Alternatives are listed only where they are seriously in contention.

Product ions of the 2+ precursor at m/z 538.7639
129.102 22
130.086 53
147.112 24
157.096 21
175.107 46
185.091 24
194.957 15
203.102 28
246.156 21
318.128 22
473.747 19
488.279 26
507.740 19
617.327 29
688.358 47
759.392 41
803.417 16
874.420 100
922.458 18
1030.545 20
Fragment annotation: 175.107 is a2, 185.091 is b2-H2O, 203.102 is b2, 246.156 is y2, 318.128 is b3, 488.279 is y4, 617.327 is y5, 688.358 is y6, 759.392 is y7, 874.420 is y8
Best candidate: TTDAAEIEAR [confident]
Elemental formula: C43H73N13O19 | Calculated monoisotopic mass: 1075.5146 Da | Mass error: -1.2 ppm | Backbone bonds with an ion: 6 of 9 | Taxon: Caenorhabditis elegans | Precursor neutral mass: 1075.513 Da | Residues whose order the peaks leave open: I7-E8, A9-R10

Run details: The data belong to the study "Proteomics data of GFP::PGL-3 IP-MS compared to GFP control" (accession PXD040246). Taxon: Caenorhabditis elegans. Peptides were generated by digestion with trypsin. Acquisition details: instrument Orbitrap Exploris 480, fragmentation HCD.